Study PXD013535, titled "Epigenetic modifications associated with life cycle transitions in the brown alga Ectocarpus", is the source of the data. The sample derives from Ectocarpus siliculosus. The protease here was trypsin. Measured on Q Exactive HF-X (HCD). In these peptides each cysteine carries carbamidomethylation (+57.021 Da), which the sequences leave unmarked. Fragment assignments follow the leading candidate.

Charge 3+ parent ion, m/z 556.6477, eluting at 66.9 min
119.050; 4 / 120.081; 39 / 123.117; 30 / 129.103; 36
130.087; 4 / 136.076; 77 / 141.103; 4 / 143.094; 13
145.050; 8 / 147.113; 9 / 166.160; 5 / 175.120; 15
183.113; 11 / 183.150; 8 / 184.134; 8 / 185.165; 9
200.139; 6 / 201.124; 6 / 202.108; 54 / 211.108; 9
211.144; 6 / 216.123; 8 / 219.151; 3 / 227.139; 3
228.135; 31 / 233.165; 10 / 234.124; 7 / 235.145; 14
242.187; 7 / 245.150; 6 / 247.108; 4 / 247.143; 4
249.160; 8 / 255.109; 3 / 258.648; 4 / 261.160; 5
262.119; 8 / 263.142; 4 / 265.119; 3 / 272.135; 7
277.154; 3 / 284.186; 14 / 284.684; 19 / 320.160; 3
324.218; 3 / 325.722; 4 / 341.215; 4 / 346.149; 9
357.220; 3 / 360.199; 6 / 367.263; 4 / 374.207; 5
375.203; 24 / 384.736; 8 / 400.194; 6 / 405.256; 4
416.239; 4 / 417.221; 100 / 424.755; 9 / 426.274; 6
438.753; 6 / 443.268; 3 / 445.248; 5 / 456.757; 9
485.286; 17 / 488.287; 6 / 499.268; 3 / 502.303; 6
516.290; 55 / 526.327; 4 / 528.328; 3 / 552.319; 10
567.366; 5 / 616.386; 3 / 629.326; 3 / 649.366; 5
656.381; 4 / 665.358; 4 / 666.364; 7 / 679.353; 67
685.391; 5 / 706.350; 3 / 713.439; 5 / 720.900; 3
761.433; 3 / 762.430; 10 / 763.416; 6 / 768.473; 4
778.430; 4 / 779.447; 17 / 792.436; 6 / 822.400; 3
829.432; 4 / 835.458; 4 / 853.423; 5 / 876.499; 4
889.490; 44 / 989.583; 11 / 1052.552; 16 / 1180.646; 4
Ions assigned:
- 120.081: imm. F
- 136.076: imm. Y
- 175.120: y1
- 183.150: internal PI-CO
- 200.139: a2
- 211.108: b2-NH3
- 211.144: internal PI
- 228.135: b2
- 233.165: internal FL-CO
- 234.124: internal NF-CO
- 235.145: internal YV-CO
- 242.187: internal LK
- 249.160: internal IY-CO
- 258.648: y5^2
- 261.160: internal FL
- 262.119: internal NF
- 263.142: internal YV
- 272.135: y2-NH3
- 277.154: internal IY
- 320.160: internal YVG
- 360.199: y3
- 374.207: internal YPI
- 375.203: b3
- 400.194: y4-NH3
- 417.221: y4
- 438.753: b7^2
- 445.248: y8^2
- 488.287: b4
- 499.268: y5-NH3
- 502.303: internal LKYP
- 516.290: y5
- 552.319: internal FLKY
- 616.386: b5
- 679.353: y6
- 720.900: y12^2
- 761.433: b6-H2O
- 779.447: b6
- 792.436: y7
- 876.499: b7
- 889.490: y8
- 989.583: b8
- 1052.552: y9
- 1180.646: y10
Peptide: INFLKYPIYVGANR, secure, 99%
Modified residues: none; Chemical formula: C80H122N20O19; Theoretical neutral mass: 1666.9195 Da; Bond coverage: 11 of 13; Measured neutral mass: 1666.921 Da